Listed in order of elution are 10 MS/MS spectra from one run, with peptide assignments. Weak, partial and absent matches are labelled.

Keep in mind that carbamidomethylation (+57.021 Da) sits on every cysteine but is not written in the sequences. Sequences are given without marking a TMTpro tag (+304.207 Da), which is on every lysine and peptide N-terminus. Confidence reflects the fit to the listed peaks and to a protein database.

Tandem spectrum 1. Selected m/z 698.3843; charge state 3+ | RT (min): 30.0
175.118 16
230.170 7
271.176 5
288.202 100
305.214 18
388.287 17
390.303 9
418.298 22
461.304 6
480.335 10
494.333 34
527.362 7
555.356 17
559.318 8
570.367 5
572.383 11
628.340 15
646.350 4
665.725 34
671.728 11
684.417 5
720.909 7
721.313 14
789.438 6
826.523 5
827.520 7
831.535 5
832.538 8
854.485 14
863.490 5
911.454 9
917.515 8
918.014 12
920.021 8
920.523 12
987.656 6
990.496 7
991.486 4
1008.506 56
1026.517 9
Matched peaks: 175.118 = y1, 271.176 = y2-NH3, 288.202 = y2, 305.214 = whole tag, 390.303 = a1, 418.298 = b1, 494.333 = b3(2+), 527.362 = a2, 555.356 = b2, 559.318 = y5, 570.367 = internal HK, 628.340 = y6-H3PO4, 665.725 = precursor-H3PO4(3+), 684.417 = b7(2+), 720.909 = y11-H3PO4(2+), 789.438 = y12-H3PO4(2+), 854.485 = b11-H3PO4(2+), 911.454 = y9-H3PO4, 987.656 = b3, 1008.506 = y10-H3PO4
Top hit: LHKPPADS[Phospho]GVDLR [99%]
Modifications: phosphorylation on S8
Theoretical neutral mass: 2092.1327 Da
Mass error: -0.8 ppm
Protein match: Monocarboxylate transporter 4 (SLC16A3, O15427)
Taxon: Homo sapiens

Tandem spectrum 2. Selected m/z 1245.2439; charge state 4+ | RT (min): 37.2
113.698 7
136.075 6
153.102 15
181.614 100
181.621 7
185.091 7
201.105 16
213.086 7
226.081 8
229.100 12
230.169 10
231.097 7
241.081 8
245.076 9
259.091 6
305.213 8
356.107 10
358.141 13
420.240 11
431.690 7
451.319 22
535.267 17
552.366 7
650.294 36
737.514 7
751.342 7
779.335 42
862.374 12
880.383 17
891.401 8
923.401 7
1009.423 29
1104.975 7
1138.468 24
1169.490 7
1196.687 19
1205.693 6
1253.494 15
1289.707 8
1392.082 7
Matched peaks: 136.075 = imm(Y), 185.091 = internal DP-CO, 201.105 = internal PM-CO, 213.086 = internal DP, 229.100 = internal PM, 231.097 = internal ET, 241.081 = internal EE-H2O, 245.076 = internal DE, 259.091 = internal EE, 305.213 = whole tag, 358.141 = internal PME, 420.240 = b1, 451.319 = y1, 535.267 = b2, 552.366 = y2, 650.294 = b3, 751.342 = a4, 779.335 = b4, 862.374 = b5-H2O, 880.383 = b5, 891.401 = y12-CH4SO(2+), 923.401 = y12(2+), 1009.423 = b6, 1138.468 = b7, 1253.494 = b8
Top hit: DDDETEEDNNQDEYDPMEAEEAEDEEDDRDEEEM[Oxidation]TK [85%]; alternatively DDDETEEDNNQDEYDPM[Oxidation]EAEEAEDEEDDRDEEEMTK [5%]
Same sequence; the site is what is uncertain.
Modifications: oxidation on M34
Theoretical neutral mass: 4976.9501 Da
Mass error: -0.7 ppm
Protein match: Cell division cycle and apoptosis regulator protein 1 (CCAR1, Q8IX12)
Taxon: Homo sapiens

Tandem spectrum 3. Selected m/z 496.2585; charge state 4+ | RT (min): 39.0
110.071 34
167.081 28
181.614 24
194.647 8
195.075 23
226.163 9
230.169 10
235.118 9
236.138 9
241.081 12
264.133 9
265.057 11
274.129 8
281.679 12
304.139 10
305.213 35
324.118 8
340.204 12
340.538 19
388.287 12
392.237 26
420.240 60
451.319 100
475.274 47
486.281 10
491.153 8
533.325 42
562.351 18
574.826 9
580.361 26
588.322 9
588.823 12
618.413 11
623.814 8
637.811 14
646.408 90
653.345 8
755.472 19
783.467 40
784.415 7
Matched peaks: 110.071 = imm(H), 226.163 = y1(2+), 235.118 = internal HP, 265.057 = internal PS[Phospho], 281.679 = y2-H2O(2+), 305.213 = whole tag, 392.237 = b4(2+), 420.240 = b1, 451.319 = y1, 475.274 = b6-H3PO4(2+), 491.153 = internal PS[Phospho]PE, 533.325 = b2, 562.351 = y2-H2O, 580.361 = y2, 588.322 = b8-H3PO4(2+), 588.823 = b8-H3PO4(2+) 13C, 618.413 = a3, 646.408 = b3, 755.472 = a4, 783.467 = b4
Top hit: DLLHPS[Phospho]PEEEK [99%]
Modifications: phosphorylation on S6
Theoretical neutral mass: 1981.0055 Da
Mass error: -0.3 ppm
Protein match: Small ribosomal subunit protein eS27 (RPS27, P42677)
Taxon: Homo sapiens

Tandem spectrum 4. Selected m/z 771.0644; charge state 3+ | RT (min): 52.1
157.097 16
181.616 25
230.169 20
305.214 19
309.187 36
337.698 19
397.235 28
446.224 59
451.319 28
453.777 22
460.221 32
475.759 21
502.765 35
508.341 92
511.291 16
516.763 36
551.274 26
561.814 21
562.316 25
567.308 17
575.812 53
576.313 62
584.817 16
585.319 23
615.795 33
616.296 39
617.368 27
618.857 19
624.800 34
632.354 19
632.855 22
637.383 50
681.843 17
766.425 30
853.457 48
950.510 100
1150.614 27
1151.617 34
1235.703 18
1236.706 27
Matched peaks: 305.214 = whole tag, 309.187 = b3-H3PO4(2+), 337.698 = b4-H3PO4(2+), 451.319 = y1, 460.221 = b5(2+), 475.759 = y6(2+), 508.341 = y2, 511.291 = b7-H3PO4(2+), 516.763 = b6(2+), 551.274 = b7-H2O(2+), 575.812 = b8-H3PO4(2+), 576.313 = b8-H3PO4(2+) 13C, 615.795 = b8-H2O(2+), 616.296 = b8-H2O(2+) 13C, 617.368 = b3-H3PO4, 624.800 = b8(2+), 632.354 = b9-H3PO4(2+), 632.855 = b9-H3PO4(2+) 13C, 637.383 = y3, 766.425 = y4, 853.457 = y5, 950.510 = y6, 1150.614 = b8-H3PO4, 1151.617 = b8-H3PO4 13C
Top hit: RSS[Phospho]GFISELPSEEGK [70%]; alternatively RS[Phospho]SGFISELPSEEGK [30%]
Same sequence; the site is what is uncertain.
Protein match: F-actin-uncapping protein LRRC16A (CARMIL1, Q5VZK9)
Taxon: Homo sapiens

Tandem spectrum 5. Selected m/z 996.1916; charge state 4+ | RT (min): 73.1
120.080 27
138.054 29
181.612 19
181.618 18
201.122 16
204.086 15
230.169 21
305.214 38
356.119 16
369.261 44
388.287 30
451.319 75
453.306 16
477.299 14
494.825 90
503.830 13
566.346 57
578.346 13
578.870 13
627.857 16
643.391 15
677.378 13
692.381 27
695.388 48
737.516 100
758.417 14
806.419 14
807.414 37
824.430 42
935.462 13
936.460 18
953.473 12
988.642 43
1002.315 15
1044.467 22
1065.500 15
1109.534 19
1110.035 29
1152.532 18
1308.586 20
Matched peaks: 120.080 = imm(F), 305.214 = whole tag, 369.261 = b1(2+), 451.319 = y1, 453.306 = b3(2+), 494.825 = b4-H3PO4(2+), 566.346 = y2, 578.870 = b6-H3PO4(2+), 627.857 = b6(2+), 643.391 = b7-H3PO4(2+), 677.378 = y3-H2O, 692.381 = b7(2+), 695.388 = y3, 737.516 = b1, 758.417 = b9-H3PO4(2+), 806.419 = y4-H2O, 824.430 = y4, 935.462 = y5-H2O, 953.473 = y5, 988.642 = b4-H3PO4, 1044.467 = b13(2+), 1109.534 = b15-H3PO4(2+), 1110.035 = b15-H3PO4(2+) 13C, 1308.586 = y9-H3PO4
Top hit: KPAT[Phospho]PAEDDEDDDIDLFGS[Phospho]DNEEEDK [99%]
Modifications: phosphorylation on T4 and phosphorylation on S19
Theoretical neutral mass: 3980.7435 Da
Mass error: -1.6 ppm
Protein match: Elongation factor 1-delta (EEF1D, P29692)
Taxon: Homo sapiens

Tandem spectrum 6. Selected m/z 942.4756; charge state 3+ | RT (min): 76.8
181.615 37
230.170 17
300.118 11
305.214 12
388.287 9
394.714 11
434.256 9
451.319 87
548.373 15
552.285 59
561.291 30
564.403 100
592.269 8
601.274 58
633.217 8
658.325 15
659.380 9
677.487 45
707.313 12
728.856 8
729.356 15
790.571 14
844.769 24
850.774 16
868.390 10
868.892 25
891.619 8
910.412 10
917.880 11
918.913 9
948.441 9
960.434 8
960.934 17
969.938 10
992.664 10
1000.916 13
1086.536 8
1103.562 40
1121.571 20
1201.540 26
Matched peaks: 300.118 = internal PDS, 305.214 = whole tag, 394.714 = b4-H3PO4(2+), 434.256 = b1, 451.319 = y1, 552.285 = b7-H3PO4(2+), 564.403 = y2, 592.269 = b7-H2O(2+), 601.274 = b7(2+), 633.217 = internal PDSSMD, 658.325 = b9-H3PO4(2+), 659.380 = b3-H3PO4, 677.487 = y3, 707.313 = b9(2+), 729.356 = a3, 790.571 = y4, 868.390 = b4-H2O, 891.619 = y5, 918.913 = b14-H3PO4(2+), 992.664 = y6, 1103.562 = b7-H3PO4, 1201.540 = b7
Top hit: ERS[Phospho]ESLDPDSSMDTTLILK [95%]
Modifications: phosphorylation on S3
Theoretical neutral mass: 2824.4063 Da
Mass error: -0.5 ppm
Protein match: Centrosomal protein of 170 kDa (CEP170, Q5SW79)
Taxon: Homo sapiens

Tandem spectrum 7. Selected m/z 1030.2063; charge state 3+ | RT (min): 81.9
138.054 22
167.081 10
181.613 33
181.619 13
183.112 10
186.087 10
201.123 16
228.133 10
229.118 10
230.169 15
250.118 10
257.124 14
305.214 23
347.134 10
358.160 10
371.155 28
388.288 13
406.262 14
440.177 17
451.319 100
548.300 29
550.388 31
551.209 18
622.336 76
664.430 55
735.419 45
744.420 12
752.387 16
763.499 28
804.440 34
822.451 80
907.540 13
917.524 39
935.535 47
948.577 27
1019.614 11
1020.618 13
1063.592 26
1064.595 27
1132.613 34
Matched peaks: 183.112 = internal LS-H2O, 186.087 = internal GQ, 201.123 = internal LS, 228.133 = internal VQ, 229.118 = internal DL, 257.124 = internal QAG, 305.214 = whole tag, 358.160 = internal DLE, 371.155 = internal PSAD, 406.262 = b1, 451.319 = y1, 550.388 = y2, 622.336 = b3, 664.430 = y3, 735.419 = b4, 763.499 = y4, 804.440 = b5-H2O, 822.451 = b5, 907.540 = a6, 917.524 = b6-H2O, 935.535 = b6, 948.577 = y6, 1019.614 = y7, 1020.618 = y7 13C, 1063.592 = b7, 1064.595 = b7 13C, 1132.613 = b8-H3PO4
Top hit: TTDLSIQS[Phospho]PSADLEVQAGQVNVK [95%]
Modifications: phosphorylation on S8
Theoretical neutral mass: 3087.5986 Da
Mass error: -0.5 ppm
Protein match: Protein AHNAK2 (AHNAK2, Q8IVF2)
Taxon: Homo sapiens

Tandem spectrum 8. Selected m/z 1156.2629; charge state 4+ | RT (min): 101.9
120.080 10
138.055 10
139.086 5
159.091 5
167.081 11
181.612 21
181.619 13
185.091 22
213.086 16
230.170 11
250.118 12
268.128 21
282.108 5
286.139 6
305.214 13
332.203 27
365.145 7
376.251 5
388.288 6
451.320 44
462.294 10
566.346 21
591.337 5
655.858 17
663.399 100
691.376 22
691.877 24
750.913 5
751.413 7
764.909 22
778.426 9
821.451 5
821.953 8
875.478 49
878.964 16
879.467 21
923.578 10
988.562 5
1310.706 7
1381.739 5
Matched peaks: 120.080 = imm(F), 159.091 = imm(W), 167.081 = internal PS-H2O, 185.091 = internal PS, 213.086 = internal DP, 268.128 = internal PST-H2O, 286.139 = internal PST, 305.214 = whole tag, 332.203 = y3(2+), 376.251 = b1, 451.320 = y1, 462.294 = b3(2+), 566.346 = y2, 591.337 = b5(2+), 655.858 = b6(2+), 663.399 = y3, 691.376 = b7(2+), 691.877 = b7(2+) 13C, 764.909 = b8(2+), 778.426 = y4, 821.451 = b9(2+), 821.953 = b9(2+) 13C, 875.478 = y5, 878.964 = b10(2+), 879.467 = b10(2+) 13C, 923.578 = b3, 988.562 = y6, 1310.706 = b6, 1381.739 = b7
Top hit: AKDEEEAFLDWS[Phospho]DDDDDDDDGFDPSTLPDPDK [40%]; alternatively AKDEEEAFLDWSDDDDDDDDGFDPS[Phospho]TLPDPDK [30%]; alternatively AKDEEEAFLDWSDDDDDDDDGFDPST[Phospho]LPDPDK [15%]
Same sequence; the site is what is uncertain.
Protein match: Probable ATP-dependent RNA helicase DDX10 (DDX10, Q13206)
Taxon: Homo sapiens

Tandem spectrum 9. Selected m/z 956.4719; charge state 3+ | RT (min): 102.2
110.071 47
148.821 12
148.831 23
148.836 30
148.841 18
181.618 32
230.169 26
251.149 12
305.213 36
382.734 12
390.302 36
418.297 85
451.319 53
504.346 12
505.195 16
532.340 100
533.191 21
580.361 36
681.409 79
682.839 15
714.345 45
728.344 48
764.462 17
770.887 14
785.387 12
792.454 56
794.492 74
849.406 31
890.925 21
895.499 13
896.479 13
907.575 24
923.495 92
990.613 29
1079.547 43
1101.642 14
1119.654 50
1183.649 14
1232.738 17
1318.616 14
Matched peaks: 110.071 = imm(H), 251.149 = internal HI, 305.213 = whole tag, 390.302 = a1, 418.297 = b1, 451.319 = y1, 504.346 = a2, 532.340 = b2, 580.361 = y2, 681.409 = y3, 764.462 = a4, 792.454 = b4, 794.492 = y4, 895.499 = a5, 907.575 = y5, 923.495 = b5, 990.613 = y6-CH4SO, 1079.547 = b7-H3PO4, 1119.654 = y7-CH4SO, 1183.649 = y7, 1232.738 = y8-CH4SO
Top hit: INPYMSS[Phospho]PCHIEM[Oxidation]ILTEK [80%]; alternatively INPYMS[Phospho]SPCHIEM[Oxidation]ILTEK [15%]
Same sequence; the site is what is uncertain.
Protein match: Large ribosomal subunit protein uL22 (RPL17, P18621)
Taxon: Homo sapiens

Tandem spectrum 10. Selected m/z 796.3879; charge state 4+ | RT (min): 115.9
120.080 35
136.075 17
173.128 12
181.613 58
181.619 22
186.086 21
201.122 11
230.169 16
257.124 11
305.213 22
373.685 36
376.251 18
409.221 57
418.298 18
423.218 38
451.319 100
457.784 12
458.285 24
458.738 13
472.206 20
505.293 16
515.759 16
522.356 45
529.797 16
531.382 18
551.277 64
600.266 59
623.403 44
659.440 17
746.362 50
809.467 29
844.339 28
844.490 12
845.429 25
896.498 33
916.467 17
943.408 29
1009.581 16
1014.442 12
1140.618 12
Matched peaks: 173.128 = internal LS-CO, 186.086 = internal AN, 201.122 = internal LS, 257.124 = internal ANA, 305.213 = whole tag, 376.251 = b1, 451.319 = y1, 505.293 = b2, 522.356 = y2, 623.403 = y3, 746.362 = b5-H3PO4, 809.467 = y5, 844.339 = b5, 845.429 = b6-H3PO4, 896.498 = y6, 916.467 = b7-H3PO4, 943.408 = b6, 1009.581 = y7, 1014.442 = b7, 1140.618 = y8
Top hit: AEGS[Phospho]DVANAVLDGADCIMLSGETAK [99%]
Modifications: phosphorylation on S4
Theoretical neutral mass: 3181.5169 Da
Mass error: +1.7 ppm
Protein match: Pyruvate kinase PKM (PKM, P14618)
Taxon: Homo sapiens

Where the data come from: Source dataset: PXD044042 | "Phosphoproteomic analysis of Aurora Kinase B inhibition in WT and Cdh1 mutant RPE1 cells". The sample analysed here came from Homo sapiens. Experimental condition: strain: RPE1; material: cells; tmt mix: wild type and Cdh1 mutant, barasertib and untreated. The peptides come from proteins digested with trypsin. MS/MS on Orbitrap Eclipse, fragmentation by HCD.